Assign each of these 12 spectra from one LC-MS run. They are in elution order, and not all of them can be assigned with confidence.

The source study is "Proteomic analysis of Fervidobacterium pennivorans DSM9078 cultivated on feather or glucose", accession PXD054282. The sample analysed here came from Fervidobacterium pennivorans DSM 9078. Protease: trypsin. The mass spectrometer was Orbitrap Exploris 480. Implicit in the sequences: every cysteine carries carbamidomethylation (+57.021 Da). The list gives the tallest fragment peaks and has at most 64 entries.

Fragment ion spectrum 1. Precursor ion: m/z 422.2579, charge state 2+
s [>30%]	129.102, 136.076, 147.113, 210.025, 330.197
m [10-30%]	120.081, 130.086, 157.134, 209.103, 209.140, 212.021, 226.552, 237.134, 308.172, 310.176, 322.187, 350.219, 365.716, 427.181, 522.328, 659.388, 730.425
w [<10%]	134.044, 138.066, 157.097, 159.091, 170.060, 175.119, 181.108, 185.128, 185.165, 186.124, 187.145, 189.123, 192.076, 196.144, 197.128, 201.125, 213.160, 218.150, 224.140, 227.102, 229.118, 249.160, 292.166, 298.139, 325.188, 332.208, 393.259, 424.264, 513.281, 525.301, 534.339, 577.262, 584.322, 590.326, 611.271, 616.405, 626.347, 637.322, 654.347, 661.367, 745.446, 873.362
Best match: IAHVIYK [very likely, 95%]
Elemental formula: C41H66N10O9
Precursor error: -0.2 ppm
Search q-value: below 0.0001
Species: Fervidobacterium pennivorans
Specificity: one end was not made by the enzyme
Peak assignments:
129.102: y1-H2O
130.086: y1-NH3
136.076: immonium Y
147.113: y1
157.134: a2
185.128: b2
292.166: y2-H2O
308.172: int(AHV)
310.176: y2
322.187: b3
330.197: y5^2
350.219: int(HVI)
365.716: y6^2
513.281: int(HVIY)
522.328: y4
534.339: b5
659.388: y5
730.425: y6

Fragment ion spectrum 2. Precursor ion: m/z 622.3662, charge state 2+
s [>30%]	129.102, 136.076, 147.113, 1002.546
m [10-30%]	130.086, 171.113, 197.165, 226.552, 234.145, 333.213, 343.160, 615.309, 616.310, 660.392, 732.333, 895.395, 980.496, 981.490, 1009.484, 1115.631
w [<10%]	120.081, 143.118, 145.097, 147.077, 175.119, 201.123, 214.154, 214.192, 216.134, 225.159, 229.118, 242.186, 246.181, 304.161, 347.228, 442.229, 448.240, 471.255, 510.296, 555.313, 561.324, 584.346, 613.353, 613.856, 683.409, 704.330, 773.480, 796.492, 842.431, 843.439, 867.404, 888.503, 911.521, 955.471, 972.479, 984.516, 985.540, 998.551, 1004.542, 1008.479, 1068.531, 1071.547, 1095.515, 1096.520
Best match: KINDIVIDSVK [near certain, 99%]
Elemental formula: C55H98N14O18
Precursor error: -0.4 ppm
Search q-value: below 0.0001
Species: Fervidobacterium pennivorans
Specificity: one end was not made by the enzyme
Peak assignments:
129.102: y1-H2O
130.086: y1-NH3
147.113: y1
214.192: a2
225.159: b2-NH3
242.186: b2
246.181: y2
333.213: y3
343.160: int(IND)
442.229: int(NDIV)
448.240: y4
471.255: b4
561.324: y5
613.856: precursor-NH3^2
660.392: y6
683.409: b6
773.480: y7
796.492: b7
888.503: y8
911.521: b8
998.551: b9
1002.546: y9
1115.631: y10

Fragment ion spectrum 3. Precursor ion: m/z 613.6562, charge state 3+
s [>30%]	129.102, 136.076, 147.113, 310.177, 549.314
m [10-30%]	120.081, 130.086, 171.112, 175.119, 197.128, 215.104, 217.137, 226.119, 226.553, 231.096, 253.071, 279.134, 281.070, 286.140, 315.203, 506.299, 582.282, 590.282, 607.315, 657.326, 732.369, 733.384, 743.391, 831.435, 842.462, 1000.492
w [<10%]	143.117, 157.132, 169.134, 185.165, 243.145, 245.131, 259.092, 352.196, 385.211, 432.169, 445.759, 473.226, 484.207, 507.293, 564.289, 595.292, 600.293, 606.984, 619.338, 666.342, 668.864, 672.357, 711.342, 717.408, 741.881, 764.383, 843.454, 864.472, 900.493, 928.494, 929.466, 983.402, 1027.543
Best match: EENKVAFEIRDPVYK as its M+2 isotope [near certain, 99%]
Elemental formula: C83H129N21O26
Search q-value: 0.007
Species: Fervidobacterium pennivorans
Peak assignments:
120.081: immonium F
129.102: y1-H2O
130.086: y1-NH3
136.076: immonium Y
147.113: y1
231.096: a2
259.092: b2
310.177: y2
445.759: y7^2
484.207: b4-NH3
506.299: y4
582.282: b5-H2O
600.293: b5
606.984: precursor-H2O^3
607.315: precursor-NH3^3
619.338: y10^2
657.326: b11-H2O^2
666.342: b11^2
668.864: y11^2
764.383: b13^2

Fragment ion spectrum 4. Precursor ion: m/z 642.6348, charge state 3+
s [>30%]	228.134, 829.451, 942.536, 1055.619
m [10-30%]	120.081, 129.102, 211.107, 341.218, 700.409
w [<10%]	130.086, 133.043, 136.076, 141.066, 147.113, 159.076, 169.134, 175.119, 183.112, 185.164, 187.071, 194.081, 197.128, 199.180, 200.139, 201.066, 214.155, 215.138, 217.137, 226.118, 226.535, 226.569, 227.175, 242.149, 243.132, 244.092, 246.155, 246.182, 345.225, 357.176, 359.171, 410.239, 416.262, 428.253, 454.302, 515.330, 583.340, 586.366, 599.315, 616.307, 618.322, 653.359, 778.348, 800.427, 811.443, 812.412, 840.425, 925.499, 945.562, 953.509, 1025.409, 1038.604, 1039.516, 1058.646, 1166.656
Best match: GEKLPQFTSCCPGW(+31.99)VK [toss-up, 40%]
Peak assignments:
120.081: immonium F
129.102: y1-H2O
130.086: y1-NH3
133.043: immonium C(cam)
147.113: y1
159.076: a2
187.071: b2
246.182: y2
410.239: b4-H2O
428.253: b4
618.322: y5
653.359: b6
778.348: y6
800.427: b7
1025.409: y8

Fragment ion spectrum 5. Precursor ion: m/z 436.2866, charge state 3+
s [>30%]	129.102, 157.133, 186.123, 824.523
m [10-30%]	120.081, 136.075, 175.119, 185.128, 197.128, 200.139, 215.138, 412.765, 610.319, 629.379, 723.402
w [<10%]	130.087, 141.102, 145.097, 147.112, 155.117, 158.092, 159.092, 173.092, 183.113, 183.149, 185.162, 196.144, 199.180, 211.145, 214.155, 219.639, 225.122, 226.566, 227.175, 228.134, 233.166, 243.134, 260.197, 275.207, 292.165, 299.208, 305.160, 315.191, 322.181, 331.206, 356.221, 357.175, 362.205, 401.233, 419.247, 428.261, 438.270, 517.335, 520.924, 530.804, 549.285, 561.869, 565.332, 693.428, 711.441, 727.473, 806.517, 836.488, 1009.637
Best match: IALGKPPIGTVKL [near certain, 99%]
Elemental formula: C62H111N15O15
Precursor error: -0.3 ppm
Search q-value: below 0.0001
Species: Fervidobacterium pennivorans
Specificity: one end was not made by the enzyme
Peak assignments:
157.133: a2
185.128: b2
233.166: b5-H2O^2
260.197: y2
299.208: int(LGK)
412.765: y8^2
517.335: y5
561.869: y11^2
565.332: int(PPIGTV)
727.473: y7
806.517: y8-H2O
824.523: y8
1009.637: y10

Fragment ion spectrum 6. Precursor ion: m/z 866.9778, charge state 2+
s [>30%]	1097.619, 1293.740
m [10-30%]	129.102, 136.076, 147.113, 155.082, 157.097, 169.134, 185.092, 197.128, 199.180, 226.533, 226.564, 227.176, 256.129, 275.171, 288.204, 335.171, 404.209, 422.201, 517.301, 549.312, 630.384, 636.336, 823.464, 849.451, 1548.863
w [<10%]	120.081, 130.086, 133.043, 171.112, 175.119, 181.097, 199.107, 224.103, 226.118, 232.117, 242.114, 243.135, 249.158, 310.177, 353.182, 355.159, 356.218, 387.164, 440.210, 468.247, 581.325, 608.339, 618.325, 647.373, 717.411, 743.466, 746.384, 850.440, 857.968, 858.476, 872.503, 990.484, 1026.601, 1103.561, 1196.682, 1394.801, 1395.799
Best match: SPGPTPVPQEILLEGAK [near certain, 99%]
Elemental formula: C78H129N19O25
Precursor error: +0.2 ppm
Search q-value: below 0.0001
Species: Fervidobacterium pennivorans
Specificity: one end was not made by the enzyme
Peak assignments:
129.102: y1-H2O
130.086: y1-NH3
147.113: y1
155.082: int(PG)
157.097: a2
169.134: int(PV-CO)
171.112: int(PT-CO)
181.097: int(PT-H2O)
185.092: b2
197.128: int(PV)
199.107: int(PT)
199.180: int(IL-CO)
224.103: b3-H2O
226.118: int(PQ)
227.176: int(IL)
242.114: b3
243.135: int(EI)
256.129: int(GPT)
275.171: y3
353.182: int(PGPT)
355.159: int(PQE)
356.218: int(EIL)
404.209: y4
422.201: b5-H2O
440.210: b5
468.247: int(PQEI)
517.301: y5
549.312: y10^2
581.325: int(PQEIL)
608.339: a7
618.325: b7-H2O
630.384: y6
636.336: b7
647.373: y12^2
743.466: y7
823.464: y16^2
857.968: precursor-H2O^2
858.476: precursor-NH3^2
872.503: y8
990.484: b10
1097.619: y10
1103.561: b11
1196.682: y11
1293.740: y12
1394.801: y13
1395.799: y13 M+1
1548.863: y15

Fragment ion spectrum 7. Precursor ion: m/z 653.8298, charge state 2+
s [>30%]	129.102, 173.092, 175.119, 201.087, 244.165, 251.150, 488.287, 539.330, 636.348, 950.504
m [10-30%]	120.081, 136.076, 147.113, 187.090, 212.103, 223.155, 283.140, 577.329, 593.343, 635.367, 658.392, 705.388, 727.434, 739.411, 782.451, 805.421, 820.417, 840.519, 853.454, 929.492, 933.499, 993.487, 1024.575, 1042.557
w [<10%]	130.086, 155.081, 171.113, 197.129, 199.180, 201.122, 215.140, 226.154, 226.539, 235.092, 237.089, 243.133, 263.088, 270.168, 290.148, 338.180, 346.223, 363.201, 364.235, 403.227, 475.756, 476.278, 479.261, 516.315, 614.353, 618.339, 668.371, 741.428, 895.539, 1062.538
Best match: AEIGMM(+15.99)GIPFPK [very likely, 95%]
Elemental formula: C59H95N13O16S2
Precursor error: -0.8 ppm
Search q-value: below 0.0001
Species: Fervidobacterium pennivorans
Specificity: one end was not made by the enzyme
Peak assignments:
120.081: immonium F
129.102: y1-H2O
130.086: y1-NH3
147.113: y1
173.092: a2
201.087: b2
226.154: y2-H2O
244.165: y2
488.287: y4
658.392: y6
741.428: y7-CH4SO
805.421: y7
929.492: y9-CH4SO
993.487: y9

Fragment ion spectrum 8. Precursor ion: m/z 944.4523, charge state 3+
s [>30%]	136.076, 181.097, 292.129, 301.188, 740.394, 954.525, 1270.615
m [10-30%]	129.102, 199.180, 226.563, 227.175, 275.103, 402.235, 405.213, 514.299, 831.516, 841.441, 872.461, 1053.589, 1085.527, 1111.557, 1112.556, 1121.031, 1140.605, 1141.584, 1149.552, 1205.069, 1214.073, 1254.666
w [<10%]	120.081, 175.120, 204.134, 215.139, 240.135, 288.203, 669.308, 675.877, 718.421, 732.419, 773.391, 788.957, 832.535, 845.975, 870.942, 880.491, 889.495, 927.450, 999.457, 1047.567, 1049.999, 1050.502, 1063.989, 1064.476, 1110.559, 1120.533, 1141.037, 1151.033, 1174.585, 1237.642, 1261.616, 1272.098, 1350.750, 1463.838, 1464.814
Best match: YQIEGAANEDGRGPSIWDVFSHTPGK [very likely, 90%]
Elemental formula: C125H183N35O41
Precursor error: +1.4 ppm
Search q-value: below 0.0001
Species: Fervidobacterium pennivorans
Specificity: one end was not made by the enzyme
Peak assignments:
120.081: immonium F
129.102: y1-H2O
136.076: immonium Y
204.134: y2
275.103: b2-NH3
292.129: b2
301.188: y3
402.235: y4
405.213: b3
773.391: y7
870.942: y16^2
872.461: y8
1049.999: y19^2
1050.502: y19^2 M+1
1085.527: y20^2
1121.031: y21^2
1141.037: y22-NH3^2
1149.552: y22^2
1205.069: y23-H2O^2
1214.073: y23^2
1261.616: y24-H2O^2
1270.615: y24^2

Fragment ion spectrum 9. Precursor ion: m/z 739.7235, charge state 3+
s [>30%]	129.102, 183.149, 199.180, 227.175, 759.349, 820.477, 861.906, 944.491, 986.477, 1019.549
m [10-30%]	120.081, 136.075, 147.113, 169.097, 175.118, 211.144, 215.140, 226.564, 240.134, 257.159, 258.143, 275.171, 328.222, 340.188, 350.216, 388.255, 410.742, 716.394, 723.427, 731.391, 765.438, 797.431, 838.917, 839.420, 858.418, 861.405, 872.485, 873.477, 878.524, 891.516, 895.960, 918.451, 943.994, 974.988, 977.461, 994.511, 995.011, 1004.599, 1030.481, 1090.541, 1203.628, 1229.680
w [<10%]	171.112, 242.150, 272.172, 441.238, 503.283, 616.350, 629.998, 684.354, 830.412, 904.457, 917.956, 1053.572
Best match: LVHMYDVQPIFGVNVNIEK as its M+2 isotope [near certain, 99%]
Elemental formula: C102H159N25O28S
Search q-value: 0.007
Species: Fervidobacterium pennivorans
Peak assignments:
120.081: immonium F
129.102: y1-H2O
136.075: immonium Y
147.113: y1
258.143: y2-H2O
350.216: b3
503.283: y4
716.394: y6
759.349: b6
858.418: b7
872.485: y8
986.477: b8
1019.549: y9
1229.680: y11

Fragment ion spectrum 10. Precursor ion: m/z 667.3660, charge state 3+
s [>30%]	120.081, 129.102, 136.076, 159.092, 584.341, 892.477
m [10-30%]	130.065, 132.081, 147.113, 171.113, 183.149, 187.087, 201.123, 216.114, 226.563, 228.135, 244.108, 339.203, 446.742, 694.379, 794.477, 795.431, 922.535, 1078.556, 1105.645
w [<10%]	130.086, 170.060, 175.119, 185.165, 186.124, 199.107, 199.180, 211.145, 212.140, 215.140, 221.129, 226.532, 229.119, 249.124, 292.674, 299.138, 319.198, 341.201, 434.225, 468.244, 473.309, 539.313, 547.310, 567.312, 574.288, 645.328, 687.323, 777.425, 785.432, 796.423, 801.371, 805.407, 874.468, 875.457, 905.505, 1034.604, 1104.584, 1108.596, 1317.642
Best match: KIDVQPLQWPTFLDATK [near certain, 99%]
Elemental formula: C94H146N22O26
Precursor error: -0.8 ppm
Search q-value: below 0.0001
Species: Fervidobacterium pennivorans
Specificity: one end was not made by the enzyme
Peak assignments:
120.081: immonium F
129.102: y1-H2O
130.086: y1-NH3
147.113: y1
159.092: immonium W
171.113: int(PT-CO)
183.149: int(PL-CO)
199.107: int(PT)
201.123: int(ID-CO)
211.145: int(PL)
221.129: int(TF-CO)
228.135: int(VQ)
229.119: int(ID)
249.124: int(TF)
292.674: b5^2
319.198: y3
339.203: b3-H2O
341.201: b6^2
434.225: y4
446.742: y8^2
547.310: y5
567.312: b5-NH3
574.288: int(PTFLD)
584.341: b5
645.328: int(PTFLDA)
694.379: y6
794.477: b7
795.431: y7
874.468: y8-H2O
875.457: y8-NH3
892.477: y8
905.505: b8-NH3
922.535: b8
1078.556: y9

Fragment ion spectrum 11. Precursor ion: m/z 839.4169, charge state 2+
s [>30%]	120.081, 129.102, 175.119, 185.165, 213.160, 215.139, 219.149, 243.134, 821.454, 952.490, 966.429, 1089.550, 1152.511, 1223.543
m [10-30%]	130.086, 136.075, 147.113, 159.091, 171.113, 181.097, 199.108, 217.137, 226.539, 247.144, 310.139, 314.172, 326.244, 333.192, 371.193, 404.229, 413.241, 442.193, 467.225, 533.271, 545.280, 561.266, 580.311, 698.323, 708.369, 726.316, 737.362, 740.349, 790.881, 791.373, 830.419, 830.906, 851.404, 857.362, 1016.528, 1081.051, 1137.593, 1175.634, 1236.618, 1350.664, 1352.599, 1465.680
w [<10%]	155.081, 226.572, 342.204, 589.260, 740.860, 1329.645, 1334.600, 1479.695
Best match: LVIEAWDNGFEAWK [near certain, 99%]
Elemental formula: C80H112N18O22
Precursor error: -0.4 ppm
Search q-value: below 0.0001
Species: Fervidobacterium pennivorans
Specificity: one end was not made by the enzyme
Peak assignments:
120.081: immonium F
129.102: y1-H2O
130.086: y1-NH3
147.113: y1
159.091: immonium W
185.165: a2
213.160: b2
314.172: int(IEA)
326.244: b3
333.192: y2
342.204: int(VIE)
404.229: y3
413.241: int(VIEA)
533.271: y4
737.362: y6
830.419: precursor-H2O^2
830.906: precursor-NH3^2
851.404: y7
966.429: y8
1152.511: y9
1223.543: y10
1352.599: y11
1465.680: y12

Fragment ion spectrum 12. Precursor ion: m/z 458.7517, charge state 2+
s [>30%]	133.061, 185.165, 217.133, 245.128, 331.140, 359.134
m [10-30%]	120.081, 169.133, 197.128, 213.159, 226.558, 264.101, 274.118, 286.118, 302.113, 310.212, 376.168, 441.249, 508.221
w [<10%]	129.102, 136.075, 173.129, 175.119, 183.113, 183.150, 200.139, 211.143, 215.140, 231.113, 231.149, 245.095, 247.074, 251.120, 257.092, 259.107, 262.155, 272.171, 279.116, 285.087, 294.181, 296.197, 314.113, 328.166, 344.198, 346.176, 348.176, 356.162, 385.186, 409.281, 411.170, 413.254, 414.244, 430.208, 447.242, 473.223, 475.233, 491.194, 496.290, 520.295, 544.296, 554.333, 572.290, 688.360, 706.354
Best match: VLPVPFMN [near certain, 99%]
Elemental formula: C44H69N9O10S
Precursor error: +0.0 ppm
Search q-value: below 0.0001
Species: Fervidobacterium pennivorans
Specificity: one end was not made by the enzyme
Peak assignments:
120.081: immonium F
133.061: y1
185.165: a2
213.159: b2
247.074: y2-NH3
264.101: y2
294.181: int(PVP)
310.212: b3
344.198: int(VPF)
376.168: int(PFM)
409.281: b4
411.170: y3
441.249: int(PVPF)
491.194: y4-NH3
508.221: y4
572.290: int(PVPFM)